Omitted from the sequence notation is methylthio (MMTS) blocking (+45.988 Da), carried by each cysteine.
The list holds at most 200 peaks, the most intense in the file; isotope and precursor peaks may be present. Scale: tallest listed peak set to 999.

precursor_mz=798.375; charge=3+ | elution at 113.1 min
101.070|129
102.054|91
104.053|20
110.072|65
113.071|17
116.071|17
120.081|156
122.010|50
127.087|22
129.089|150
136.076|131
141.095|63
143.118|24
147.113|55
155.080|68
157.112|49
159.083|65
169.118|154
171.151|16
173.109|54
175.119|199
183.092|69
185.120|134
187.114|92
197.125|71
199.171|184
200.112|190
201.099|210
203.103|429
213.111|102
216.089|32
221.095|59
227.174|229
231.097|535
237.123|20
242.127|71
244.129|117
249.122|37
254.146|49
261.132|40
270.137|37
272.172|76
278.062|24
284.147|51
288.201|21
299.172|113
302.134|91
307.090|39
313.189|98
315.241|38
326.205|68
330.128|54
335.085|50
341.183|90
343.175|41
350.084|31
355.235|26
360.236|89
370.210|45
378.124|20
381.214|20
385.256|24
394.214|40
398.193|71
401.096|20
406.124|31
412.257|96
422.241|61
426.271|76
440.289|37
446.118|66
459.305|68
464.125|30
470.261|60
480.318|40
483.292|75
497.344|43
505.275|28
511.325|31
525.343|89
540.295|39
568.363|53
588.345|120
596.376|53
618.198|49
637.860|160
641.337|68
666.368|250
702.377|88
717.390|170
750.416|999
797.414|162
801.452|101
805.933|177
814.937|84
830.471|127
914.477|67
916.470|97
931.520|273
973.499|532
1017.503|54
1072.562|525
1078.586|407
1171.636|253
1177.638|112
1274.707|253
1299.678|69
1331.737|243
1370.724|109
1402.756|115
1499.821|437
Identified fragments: [(175.12, "y1"), (360.24, "y3"), (459.31, "y4"), (588.35, "y5"), (717.39, "y6"), (830.47, "y7"), (931.52, "y8"), (1078.59, "y9"), (1274.71, "y11"), (637.86, "y11^2"), (1331.74, "y12"), (666.37, "y12^2"), (1402.76, "y13"), (1499.82, "y14"), (750.42, "y14^2"), (814.94, "y15^2"), (231.10, "b2"), (302.13, "b3"), (805.93, "y15-18^2"), (618.20, "b7-18"), (203.10, "a2"), (127.09, "int. GP-28"), (155.08, "int. GP"), (249.12, "int. FT"), (278.06, "int. GCA"), (330.13, "int. AEE"), (335.09, "int. AGGC"), (350.08, "int. CAE"), (422.24, "int. PAGPV"), (102.05, "immonium E"), (120.08, "immonium F")]
Possible sequences:
1. TEAGGCAEEPAGPVFTLEEVGKR: almost certain
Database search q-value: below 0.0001; Protein match: Cytochrome b5 type B (CYB5B, A0A8V0XSW8); Location: 7-29; Observed mass: 2392.103 Da

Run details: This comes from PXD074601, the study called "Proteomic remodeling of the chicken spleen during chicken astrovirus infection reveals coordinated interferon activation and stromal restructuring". Derived from Gallus gallus. Sample conditions: strain: specific-pathogen-free White Leghorn; material: spleen; time: 4 days post-infection. Protease used: trypsin. Acquired on Q Exactive.